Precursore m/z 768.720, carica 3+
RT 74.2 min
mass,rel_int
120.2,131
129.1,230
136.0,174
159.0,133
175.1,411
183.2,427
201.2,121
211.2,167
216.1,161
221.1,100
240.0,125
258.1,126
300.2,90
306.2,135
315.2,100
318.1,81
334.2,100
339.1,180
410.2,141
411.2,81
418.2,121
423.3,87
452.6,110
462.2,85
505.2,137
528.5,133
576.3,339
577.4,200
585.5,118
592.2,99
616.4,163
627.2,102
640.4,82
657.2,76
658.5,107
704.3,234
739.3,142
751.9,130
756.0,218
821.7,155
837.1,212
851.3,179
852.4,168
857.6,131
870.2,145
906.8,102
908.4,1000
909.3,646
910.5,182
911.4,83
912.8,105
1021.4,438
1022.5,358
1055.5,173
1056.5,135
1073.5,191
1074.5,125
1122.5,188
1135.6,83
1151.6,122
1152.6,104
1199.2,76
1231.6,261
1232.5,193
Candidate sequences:
#1 QQVASLETTDPILGFQASNER (prob. 99%)
Formula: C98H158N28O36; Calculated monoisotopic mass: 2303.1394 Da; Bond coverage: 10 of 20; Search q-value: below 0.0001; Precursor neutral mass: 2303.138 Da; Residues the ladder does not order: Q1-L6, E7-D10, P11-I12, N19-E20
Peak annotations: y8 at 908.4, y8 M+1 at 909.3, y9 at 1021.4, y1 at 175.1, y9 M+1 at 1022.5, y5 at 576.3, y11 at 1231.6, y6 at 704.3, y11 M+1 at 1232.5, b10 at 1073.5, b3-NH3 at 339.1, y7 at 851.3, b10-H2O at 1055.5, y11(2+) at 616.4, b7-NH3 at 739.3, b4-NH3 at 410.2, y4 at 505.2, b10-H2O M+1 at 1056.5, Imm-F at 120.2, b10 M+1 at 1074.5, b2-NH3 at 240.0, y3 at 418.2, b6 at 627.2

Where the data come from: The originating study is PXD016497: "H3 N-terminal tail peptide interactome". The sample was sourced from Xenopus laevis. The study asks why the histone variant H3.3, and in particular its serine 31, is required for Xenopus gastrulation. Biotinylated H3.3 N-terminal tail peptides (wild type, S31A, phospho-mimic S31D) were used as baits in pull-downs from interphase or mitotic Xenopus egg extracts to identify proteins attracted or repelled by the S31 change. Experimental condition: material: egg extract; extract: biotinylated H3.3 N-terminal tail peptide pull-down, streptavidin beads. The proteins underwent trypsin digestion. The instrument was Orbitrap Fusion, and the fragmentation method was HCD. Low-resolution MS/MS; allow 0.5 m/z on fragment masses.